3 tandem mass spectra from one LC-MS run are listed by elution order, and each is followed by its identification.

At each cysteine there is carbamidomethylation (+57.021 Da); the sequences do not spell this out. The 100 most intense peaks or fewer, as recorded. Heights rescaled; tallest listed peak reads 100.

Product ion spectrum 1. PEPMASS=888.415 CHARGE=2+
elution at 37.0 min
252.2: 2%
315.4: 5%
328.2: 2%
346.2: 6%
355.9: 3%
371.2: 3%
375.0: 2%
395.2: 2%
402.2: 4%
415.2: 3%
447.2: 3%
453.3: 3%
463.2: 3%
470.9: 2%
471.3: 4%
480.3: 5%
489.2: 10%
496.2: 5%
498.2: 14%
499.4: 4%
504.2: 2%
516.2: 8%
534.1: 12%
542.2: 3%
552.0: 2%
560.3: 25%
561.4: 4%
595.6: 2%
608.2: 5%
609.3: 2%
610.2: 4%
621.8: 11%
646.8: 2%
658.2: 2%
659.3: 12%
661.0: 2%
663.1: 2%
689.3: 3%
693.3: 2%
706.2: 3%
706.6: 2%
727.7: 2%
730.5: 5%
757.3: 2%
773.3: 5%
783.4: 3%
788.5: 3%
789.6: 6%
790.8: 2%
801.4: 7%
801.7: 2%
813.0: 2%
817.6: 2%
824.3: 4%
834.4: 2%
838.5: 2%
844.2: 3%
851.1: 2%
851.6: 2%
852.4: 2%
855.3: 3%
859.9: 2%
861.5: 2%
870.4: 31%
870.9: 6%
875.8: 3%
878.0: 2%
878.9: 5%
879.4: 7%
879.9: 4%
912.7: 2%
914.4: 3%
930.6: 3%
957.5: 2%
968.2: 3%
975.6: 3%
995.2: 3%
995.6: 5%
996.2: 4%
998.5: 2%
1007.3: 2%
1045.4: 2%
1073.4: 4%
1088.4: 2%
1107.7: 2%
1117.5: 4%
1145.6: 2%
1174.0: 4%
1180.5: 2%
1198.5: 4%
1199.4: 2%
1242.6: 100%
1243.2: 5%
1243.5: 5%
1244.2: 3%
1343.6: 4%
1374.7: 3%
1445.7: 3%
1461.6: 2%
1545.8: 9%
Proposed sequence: TEDSTPTNEAAVASSPAK [confident]
PTMs: none
Matched peaks:
| m/z | ion |
|---|---|
| 346.2 | b3 |
| 402.2 | y4 |
| 489.2 | y5 |
| 516.2 | b5-H2O |
| 534.1 | b5 |
| 560.3 | y6 |
| 561.4 | y6 13C |
| 621.8 | y13^2+ |
| 659.3 | y7 |
| 730.5 | y8 |
| 773.3 | y16^2+ |
| 783.4 | y9-H2O |
| 801.4 | y9 |
| 879.4 | precursor-H2O^2+ |
| 1117.5 | b11 |
| 1145.6 | y12 |
| 1198.5 | b12-H2O |
| 1242.6 | y13 |
| 1343.6 | y14 |
| 1374.7 | b14 |
| 1461.6 | b15 |
| 1545.8 | y16 |

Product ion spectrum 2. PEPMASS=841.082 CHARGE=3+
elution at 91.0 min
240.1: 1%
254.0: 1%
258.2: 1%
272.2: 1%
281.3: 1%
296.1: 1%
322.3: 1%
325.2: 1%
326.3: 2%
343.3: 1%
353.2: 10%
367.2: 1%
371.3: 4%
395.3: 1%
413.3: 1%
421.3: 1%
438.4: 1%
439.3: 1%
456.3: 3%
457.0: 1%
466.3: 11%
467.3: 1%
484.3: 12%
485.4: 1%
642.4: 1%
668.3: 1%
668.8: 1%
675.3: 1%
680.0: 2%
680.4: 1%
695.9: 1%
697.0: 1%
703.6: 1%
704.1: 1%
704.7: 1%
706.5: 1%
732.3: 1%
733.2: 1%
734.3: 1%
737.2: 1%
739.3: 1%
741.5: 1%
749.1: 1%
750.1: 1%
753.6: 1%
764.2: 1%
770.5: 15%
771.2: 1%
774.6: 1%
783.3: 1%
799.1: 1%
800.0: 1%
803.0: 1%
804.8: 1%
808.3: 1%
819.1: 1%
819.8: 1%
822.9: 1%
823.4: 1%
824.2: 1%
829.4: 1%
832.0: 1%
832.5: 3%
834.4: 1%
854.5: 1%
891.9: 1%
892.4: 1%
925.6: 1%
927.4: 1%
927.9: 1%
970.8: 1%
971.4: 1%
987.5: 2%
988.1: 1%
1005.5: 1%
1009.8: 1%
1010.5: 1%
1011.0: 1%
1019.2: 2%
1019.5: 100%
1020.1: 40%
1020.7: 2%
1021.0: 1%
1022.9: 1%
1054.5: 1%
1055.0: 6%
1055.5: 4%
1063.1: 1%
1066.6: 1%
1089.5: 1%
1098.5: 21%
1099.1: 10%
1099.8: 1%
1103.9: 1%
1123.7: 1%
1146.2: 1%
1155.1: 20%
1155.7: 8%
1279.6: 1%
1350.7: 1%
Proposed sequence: VIISAPSADAPM[Oxidation]FVM[Oxidation]GVNHLEYK [fairly confident]
PTMs: oxidation on M12 and oxidation on M15
Matched peaks:
| m/z | ion |
|---|---|
| 326.3 | b3 |
| 456.3 | a5 |
| 466.3 | b5-H2O |
| 467.3 | b5-H2O 13C |
| 484.3 | b5 |
| 485.4 | b5 13C |
| 680.0 | y18^3+ |
| 770.5 | y21^3+ |
| 1019.5 | y18^2+ |
| 1055.0 | y19^2+ |
| 1098.5 | y20^2+ |
| 1155.1 | y21^2+ |

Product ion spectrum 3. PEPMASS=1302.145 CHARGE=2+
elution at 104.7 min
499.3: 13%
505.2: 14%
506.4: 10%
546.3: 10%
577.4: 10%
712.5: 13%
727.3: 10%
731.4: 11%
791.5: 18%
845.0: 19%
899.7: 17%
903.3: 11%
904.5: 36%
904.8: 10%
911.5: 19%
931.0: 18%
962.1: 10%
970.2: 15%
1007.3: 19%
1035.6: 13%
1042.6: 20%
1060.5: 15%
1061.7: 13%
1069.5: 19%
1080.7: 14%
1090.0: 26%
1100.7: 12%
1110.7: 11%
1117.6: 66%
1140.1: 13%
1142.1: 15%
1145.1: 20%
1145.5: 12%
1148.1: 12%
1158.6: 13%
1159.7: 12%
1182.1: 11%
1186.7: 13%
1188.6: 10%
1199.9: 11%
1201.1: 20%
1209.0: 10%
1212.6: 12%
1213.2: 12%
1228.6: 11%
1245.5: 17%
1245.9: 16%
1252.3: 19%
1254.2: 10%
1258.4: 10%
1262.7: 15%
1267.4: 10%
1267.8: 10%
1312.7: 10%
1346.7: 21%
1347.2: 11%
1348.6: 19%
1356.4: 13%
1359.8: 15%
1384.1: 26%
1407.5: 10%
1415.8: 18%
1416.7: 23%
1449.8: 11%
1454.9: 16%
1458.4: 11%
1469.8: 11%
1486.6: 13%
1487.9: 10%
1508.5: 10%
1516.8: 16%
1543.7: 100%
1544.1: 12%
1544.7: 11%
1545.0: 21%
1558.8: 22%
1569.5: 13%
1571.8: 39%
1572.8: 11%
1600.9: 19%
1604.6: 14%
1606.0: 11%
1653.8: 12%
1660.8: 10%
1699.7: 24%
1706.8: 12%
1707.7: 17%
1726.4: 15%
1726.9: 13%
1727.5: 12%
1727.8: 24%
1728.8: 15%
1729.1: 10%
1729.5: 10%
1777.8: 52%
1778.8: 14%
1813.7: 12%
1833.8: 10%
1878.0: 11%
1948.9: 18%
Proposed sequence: SINPDEAVAYGAAVQGGVLSGAAADATK [confident]
PTMs: none
Matched peaks:
| m/z | ion |
|---|---|
| 499.3 | a5 |
| 505.2 | y5 |
| 727.3 | b7 |
| 791.5 | y9 |
| 904.5 | y10 |
| 1042.6 | b10-H2O or y12-H2O |
| 1060.5 | b10 or y12 |
| 1117.6 | y13 or b11 |
| 1145.1 | y25^2+ |
| 1188.6 | b12 |
| 1228.6 | y14-NH3 |
| 1245.5 | y14 |
| 1415.8 | y16 |
| 1469.8 | b15-NH3 or y17-NH3 |
| 1486.6 | b15 or y17 |
| 1543.7 | y18 or b16 |
| 1600.9 | b17 |
| 1699.7 | b18 |
| 1706.8 | y19 |
| 1777.8 | y20 |
| 1778.8 | y20 13C |

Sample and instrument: The sample was taken from Prymnesium parvum. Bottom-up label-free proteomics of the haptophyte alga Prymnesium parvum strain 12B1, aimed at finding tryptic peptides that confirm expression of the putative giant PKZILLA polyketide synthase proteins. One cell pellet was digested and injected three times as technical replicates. Experimental condition: strain: 12B1; material: lyophilized cell pellet; extract: tryptic peptides (urea/SDS lysate). enzyme=trypsin. Instrument: Orbitrap Fusion (fragmentation by CID). Low-resolution MS/MS; allow 0.5 m/z on fragment masses.